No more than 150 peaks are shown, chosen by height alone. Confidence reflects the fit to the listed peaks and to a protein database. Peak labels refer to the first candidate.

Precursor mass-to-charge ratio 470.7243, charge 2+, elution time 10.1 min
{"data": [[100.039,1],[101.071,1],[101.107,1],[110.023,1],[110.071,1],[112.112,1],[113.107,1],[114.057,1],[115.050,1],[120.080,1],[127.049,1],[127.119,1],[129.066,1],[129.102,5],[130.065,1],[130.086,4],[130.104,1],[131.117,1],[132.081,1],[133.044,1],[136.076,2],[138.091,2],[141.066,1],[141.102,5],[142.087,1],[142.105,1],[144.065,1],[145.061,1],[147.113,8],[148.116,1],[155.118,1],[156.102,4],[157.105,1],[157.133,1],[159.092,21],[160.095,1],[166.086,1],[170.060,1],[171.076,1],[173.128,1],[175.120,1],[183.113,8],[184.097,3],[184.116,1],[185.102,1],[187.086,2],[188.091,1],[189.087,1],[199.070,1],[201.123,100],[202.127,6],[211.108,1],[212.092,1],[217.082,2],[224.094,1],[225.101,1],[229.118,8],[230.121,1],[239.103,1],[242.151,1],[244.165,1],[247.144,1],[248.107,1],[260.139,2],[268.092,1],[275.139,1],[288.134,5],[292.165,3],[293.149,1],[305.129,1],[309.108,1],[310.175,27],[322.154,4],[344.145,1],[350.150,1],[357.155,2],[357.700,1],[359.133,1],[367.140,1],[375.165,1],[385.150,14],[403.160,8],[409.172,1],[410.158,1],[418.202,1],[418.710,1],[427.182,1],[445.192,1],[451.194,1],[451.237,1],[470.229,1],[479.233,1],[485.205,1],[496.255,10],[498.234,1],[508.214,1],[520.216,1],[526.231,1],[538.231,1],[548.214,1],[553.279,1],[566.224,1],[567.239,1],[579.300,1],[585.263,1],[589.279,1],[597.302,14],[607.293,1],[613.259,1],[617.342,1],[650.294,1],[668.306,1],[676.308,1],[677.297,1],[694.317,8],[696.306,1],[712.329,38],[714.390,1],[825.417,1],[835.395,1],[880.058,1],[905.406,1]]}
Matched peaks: 147.113 -> y1 +K | 310.175 -> y2 +Y | 496.255 -> y3 +W | 597.302 -> y4 +T | 712.329 -> y5 +D | 825.417 -> y6 +L | 229.118 -> b2 +DL | 344.145 -> b3 +D | 445.192 -> b4 +T | 129.102 -> y1-H2O | 130.086 -> y1-NH3 | 292.165 -> y2-H2O | 293.149 -> y2-NH3 | 479.233 -> y3-NH3 | 694.317 -> y5-H2O | 211.108 -> b2-H2O | 427.182 -> b4-H2O | 613.259 -> b5-H2O | 201.123 -> a2 | 189.087 -> DT-CO internal | 199.070 -> DT-H2O internal | 217.082 -> DT internal | 260.139 -> TW-CO internal | 288.134 -> TW internal | 322.154 -> WY-CO internal | 350.150 -> WY internal | 385.150 -> DTW-H2O internal | 403.160 -> DTW internal | 451.194 -> TWY internal | 566.224 -> DTWY internal | 101.107 -> imm. K | 136.076 -> imm. Y | 159.092 -> imm. W | 130.104 -> y1-H2O 13C | 148.116 -> y1 13C | 160.095 -> imm. W 13C | 202.127 -> a2 13C | 230.121 -> b2 13C
Leading candidate: DLDTWYK [0.99]
Modified residues: none
Monoisotopic mass: 939.4338 Da
Share of listed intensity explained: 86%
Bonds covered: 6 of 6
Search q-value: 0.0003
Observed mass: 939.434 Da

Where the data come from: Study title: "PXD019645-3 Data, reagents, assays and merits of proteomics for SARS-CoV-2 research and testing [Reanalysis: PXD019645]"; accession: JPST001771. The sample: material: cells. Digestion was done with trypsin. Data acquired on Orbitrap Fusion Lumos.